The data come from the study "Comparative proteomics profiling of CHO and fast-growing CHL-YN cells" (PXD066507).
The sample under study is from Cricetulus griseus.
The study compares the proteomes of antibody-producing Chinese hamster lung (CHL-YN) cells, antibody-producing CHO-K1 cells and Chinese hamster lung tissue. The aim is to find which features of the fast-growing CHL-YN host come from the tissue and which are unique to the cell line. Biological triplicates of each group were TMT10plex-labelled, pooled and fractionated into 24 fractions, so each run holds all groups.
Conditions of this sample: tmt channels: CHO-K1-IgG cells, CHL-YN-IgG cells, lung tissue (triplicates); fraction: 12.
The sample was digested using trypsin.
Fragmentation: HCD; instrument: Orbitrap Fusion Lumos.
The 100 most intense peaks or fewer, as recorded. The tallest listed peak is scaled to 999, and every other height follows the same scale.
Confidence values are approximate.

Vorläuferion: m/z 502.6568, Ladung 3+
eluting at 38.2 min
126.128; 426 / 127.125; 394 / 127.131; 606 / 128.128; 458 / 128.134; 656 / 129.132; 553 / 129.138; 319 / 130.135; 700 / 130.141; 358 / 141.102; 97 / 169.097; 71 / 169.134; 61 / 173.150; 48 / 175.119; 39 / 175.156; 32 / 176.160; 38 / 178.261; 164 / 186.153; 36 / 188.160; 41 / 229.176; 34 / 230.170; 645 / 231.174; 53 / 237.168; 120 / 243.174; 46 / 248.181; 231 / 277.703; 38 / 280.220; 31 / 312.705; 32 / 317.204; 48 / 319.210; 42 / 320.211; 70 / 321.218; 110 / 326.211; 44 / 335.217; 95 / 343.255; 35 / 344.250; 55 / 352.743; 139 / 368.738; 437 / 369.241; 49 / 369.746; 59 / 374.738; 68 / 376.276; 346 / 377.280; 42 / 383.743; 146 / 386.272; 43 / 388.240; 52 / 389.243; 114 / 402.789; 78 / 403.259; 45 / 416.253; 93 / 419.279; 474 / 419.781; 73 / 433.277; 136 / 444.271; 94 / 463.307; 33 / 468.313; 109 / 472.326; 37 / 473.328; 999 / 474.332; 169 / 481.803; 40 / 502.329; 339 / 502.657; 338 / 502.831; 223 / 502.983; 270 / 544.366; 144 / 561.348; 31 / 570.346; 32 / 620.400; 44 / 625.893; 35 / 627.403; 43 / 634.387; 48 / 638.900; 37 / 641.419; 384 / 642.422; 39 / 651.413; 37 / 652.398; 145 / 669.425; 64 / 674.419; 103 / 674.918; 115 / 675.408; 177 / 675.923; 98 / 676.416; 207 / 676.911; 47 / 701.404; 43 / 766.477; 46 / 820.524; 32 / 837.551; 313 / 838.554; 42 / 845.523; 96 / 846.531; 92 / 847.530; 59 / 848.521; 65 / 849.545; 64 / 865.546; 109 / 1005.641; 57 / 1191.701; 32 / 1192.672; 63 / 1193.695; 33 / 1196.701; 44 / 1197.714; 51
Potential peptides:
1. [TMT6plex]-RVPSPVPAPK[TMT6plex] (99%)
PTMs: a TMT 6/10/11-plex tag on the N-terminus and a TMT 6/10/11-plex tag on K10
Chemical formula: C64[13C]8H122N16[15N]2O16
Error: -0.6 ppm
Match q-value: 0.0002
Assigned peaks:
ion	m/z
y2	473.328
reporter ion	130.135
reporter ion	128.134
cleaved tag	230.170
reporter ion	127.131
reporter ion	129.132
reporter ion	128.128
reporter ion	126.128
reporter ion	127.125
y4	641.419
reporter ion	130.141
y1	376.276
parent 3+	502.657
reporter ion	129.138
a6	837.551
y2 iso1	474.332
b5 2+	383.743
b4-NH3	652.398
y3	544.366
b6 2+	433.277
y2 2+	237.168
b6	865.546
b2-NH3	468.313
int(PA-CO)	141.102
b4 2+	335.217
int(PA)	169.097
b5-H2O 2+	374.738
b6-NH3	848.521
b4	669.425
cleaved tag iso1	231.174
b2 2+	243.174
b5	766.477
b4-H2O 2+	326.211
b1	386.272
a6 iso1	838.554
y1 iso1	377.280
b7 2+	481.803
y4 iso1	642.422
b4-H2O	651.413